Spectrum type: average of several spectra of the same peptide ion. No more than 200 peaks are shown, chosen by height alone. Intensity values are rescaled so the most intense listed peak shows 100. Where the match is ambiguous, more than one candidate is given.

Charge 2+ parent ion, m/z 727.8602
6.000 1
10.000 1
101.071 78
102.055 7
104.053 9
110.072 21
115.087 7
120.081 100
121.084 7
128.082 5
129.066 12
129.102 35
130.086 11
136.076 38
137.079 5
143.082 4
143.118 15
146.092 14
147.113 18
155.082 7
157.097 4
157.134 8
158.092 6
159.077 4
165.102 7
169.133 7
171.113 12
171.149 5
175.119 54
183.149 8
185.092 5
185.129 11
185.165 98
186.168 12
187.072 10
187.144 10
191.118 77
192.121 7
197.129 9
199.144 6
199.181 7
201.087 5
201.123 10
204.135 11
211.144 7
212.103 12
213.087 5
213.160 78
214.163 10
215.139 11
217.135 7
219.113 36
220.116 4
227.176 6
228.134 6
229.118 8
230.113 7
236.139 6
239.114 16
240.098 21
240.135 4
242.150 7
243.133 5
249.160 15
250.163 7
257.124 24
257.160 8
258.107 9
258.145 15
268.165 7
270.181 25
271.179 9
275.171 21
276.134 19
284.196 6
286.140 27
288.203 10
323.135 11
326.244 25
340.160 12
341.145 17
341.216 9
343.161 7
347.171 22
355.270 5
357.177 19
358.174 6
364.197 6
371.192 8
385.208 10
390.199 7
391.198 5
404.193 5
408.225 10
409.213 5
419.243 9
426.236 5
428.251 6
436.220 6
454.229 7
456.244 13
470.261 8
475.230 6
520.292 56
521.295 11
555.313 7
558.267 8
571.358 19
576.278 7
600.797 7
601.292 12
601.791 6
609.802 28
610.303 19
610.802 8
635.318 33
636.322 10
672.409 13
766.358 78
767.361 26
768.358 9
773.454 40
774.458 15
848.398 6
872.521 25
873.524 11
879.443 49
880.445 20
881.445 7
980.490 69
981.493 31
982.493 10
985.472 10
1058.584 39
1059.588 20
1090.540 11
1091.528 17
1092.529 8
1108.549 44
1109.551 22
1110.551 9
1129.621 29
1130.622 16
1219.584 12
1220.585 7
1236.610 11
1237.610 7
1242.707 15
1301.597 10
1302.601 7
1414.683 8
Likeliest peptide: AFQQTIMDTMIR
ID confidence: 0.99
Modified residues: none
Intensity explained: 44%
Backbone bonds with an ion: 10 of 11
Source protein: Valine--tRNA ligase (valS, P07118)
Stretches of unproven order: A1-F2
Identified fragments:
immonium Q	101.071
immonium M	104.053
immonium F	120.081
immonium F 13C	121.084
y1-NH3	158.092
y1	175.119
a2	191.118
a2 13C	192.121
b2	219.113
b2 13C	220.116
y2-NH3	271.179
y2	288.203
internal QQT-H2O	340.160
b3	347.171
internal QQT	358.174
internal FQQ	404.193
y3	419.243
b4	475.230
y4	520.292
y4 13C	521.295
b5-H2O	558.267
b5	576.278
y10-H2O^2	609.802
y10-H2O^2 13C	610.303
y10-H2O^2 13C2	610.802
y5	635.318
y5 13C	636.322
y6	766.358
y6 13C	767.361
y6 13C2	768.358
y7	879.443
y7 13C	880.445
y7 13C2	881.445
y8	980.490
y8 13C	981.493
y8 13C2	982.493
y9-H2O	1090.540
y9-NH3	1091.528
y9-NH3 13C	1092.529
y9	1108.549
y9 13C	1109.551
y9 13C2	1110.551
y10-NH3	1219.584
y10-NH3 13C	1220.585
y10	1236.610
y10 13C	1237.610

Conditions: The sample was obtained from Escherichia coli. The technique used to fragment the peptides was HCD.